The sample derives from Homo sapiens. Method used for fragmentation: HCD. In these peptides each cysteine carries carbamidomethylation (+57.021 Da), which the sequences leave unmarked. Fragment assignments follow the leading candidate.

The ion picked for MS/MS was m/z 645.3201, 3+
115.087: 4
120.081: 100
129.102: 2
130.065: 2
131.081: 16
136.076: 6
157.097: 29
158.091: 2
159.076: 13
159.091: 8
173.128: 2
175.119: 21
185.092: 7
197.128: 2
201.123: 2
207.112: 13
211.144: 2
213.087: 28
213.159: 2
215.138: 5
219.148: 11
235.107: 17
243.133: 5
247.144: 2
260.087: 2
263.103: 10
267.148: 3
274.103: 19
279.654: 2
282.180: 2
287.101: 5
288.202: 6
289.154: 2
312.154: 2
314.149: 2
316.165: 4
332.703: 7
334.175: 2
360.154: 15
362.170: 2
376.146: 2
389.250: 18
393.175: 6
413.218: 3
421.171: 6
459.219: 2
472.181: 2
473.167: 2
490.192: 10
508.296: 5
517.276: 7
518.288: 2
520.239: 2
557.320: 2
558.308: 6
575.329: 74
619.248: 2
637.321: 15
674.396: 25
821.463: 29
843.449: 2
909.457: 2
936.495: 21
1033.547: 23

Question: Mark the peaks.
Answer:
- y1 +R, 175.12
- y2 +L, 288.20
- y3 +T, 389.25
- y4 +W, 575.33
- y5 +V, 674.40
- y6 +F, 821.46
- y7 +D, 936.50
- y8 +P, 1033.55
- y8^2, 517.28
- b2 +SA, 159.08
- b3 +D, 274.10
- b4 +F, 421.17
- b5 +V, 520.24
- y1-NH3, 158.09
- y4-H2O, 557.32
- y4-NH3, 558.31
- y4-NH3^2, 279.65
- a2, 131.08
- a4, 393.18
- int(PD-CO), 185.09
- int(TL-H2O), 197.13
- int(SF-CO), 207.11
- int(PD), 213.09
- int(TL), 215.14
- int(FV-CO), 219.15
- int(SF), 235.11
- int(FV), 247.14
- int(DF), 263.10
- int(FVS-H2O), 316.17
- int(FVS), 334.18
- int(FPD), 360.15
- int(DFV), 362.17
- imm(F), 120.08
- imm(W), 159.09

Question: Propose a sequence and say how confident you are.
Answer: SADFVSFFPDFVWTLR
Confidence in the match: almost certain

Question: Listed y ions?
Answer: y1, y2, y3, y4, y5, y6, y7 and y8.

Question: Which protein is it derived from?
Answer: Guanylate-binding protein 1 (GBP1, P32455), residues 168 to 183; the same sequence is also encoded elsewhere (other genes: 1).